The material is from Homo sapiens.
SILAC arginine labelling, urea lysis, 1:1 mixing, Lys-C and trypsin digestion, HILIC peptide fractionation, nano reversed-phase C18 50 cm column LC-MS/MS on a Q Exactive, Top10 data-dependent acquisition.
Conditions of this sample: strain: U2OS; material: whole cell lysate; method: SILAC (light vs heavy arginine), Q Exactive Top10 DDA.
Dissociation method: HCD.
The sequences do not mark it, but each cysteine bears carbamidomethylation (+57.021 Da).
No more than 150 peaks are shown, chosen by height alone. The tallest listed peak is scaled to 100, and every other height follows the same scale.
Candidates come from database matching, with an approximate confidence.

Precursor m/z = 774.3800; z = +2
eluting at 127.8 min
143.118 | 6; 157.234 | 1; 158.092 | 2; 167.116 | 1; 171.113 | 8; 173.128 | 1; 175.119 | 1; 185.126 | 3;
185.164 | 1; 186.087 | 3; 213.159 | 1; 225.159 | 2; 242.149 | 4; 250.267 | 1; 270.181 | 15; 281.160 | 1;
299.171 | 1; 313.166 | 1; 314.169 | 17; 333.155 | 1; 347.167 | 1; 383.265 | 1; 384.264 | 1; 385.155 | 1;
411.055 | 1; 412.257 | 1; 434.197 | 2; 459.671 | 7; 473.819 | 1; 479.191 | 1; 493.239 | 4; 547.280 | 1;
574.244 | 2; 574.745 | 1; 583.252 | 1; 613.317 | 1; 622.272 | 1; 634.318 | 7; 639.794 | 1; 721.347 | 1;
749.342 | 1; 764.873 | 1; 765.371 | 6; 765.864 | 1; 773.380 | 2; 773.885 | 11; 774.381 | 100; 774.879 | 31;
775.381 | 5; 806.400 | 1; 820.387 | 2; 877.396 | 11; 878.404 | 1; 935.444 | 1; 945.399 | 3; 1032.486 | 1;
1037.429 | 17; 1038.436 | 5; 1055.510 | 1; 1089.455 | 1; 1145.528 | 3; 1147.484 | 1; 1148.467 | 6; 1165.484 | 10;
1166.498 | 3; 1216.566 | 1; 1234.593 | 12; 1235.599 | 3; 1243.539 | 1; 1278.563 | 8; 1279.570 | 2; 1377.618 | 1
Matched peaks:
143.118,a2
158.092,y1-NH3
171.113,b2
175.119,y1
185.164,int(VL-CO)
213.159,int(VL)
242.149,int(LQ)
270.181,b3
347.167,y3
383.265,b4
434.197,y4
547.280,y5
574.244,y11-H2O(2+)
574.745,y11-H2O(2+) M+1
583.252,y11(2+)
634.318,y6
639.794,y12(2+)
749.342,y7
765.371,prec-H2O(2+)
774.381,prec(2+)
774.879,prec(2+) M+1
775.381,prec(2+) M+2
820.387,y8
877.396,y9
878.404,y9 M+1
1037.429,y10
1038.436,y10 M+1
1147.484,y11-H2O
1148.467,y11-NH3
1165.484,y11
1166.498,y11 M+1
1278.563,y12
1279.570,y12 M+1
1377.618,y13
Peptide candidates:
1. AVVLQCGADSLSGDR [99%]
PTMs: only the fixed ones | Calculated mass: 1546.7410 Da | Mass error: +2.9 ppm | Share of listed intensity explained: 74% | Cleavages seen: 12 of 14 | Protein: Histone deacetylase 2 (HDAC2, Q92769) | Protein's organism: Homo sapiens | Measured neutral mass: 1546.745 Da | Residues the ladder does not order: A1-V2, G13-D14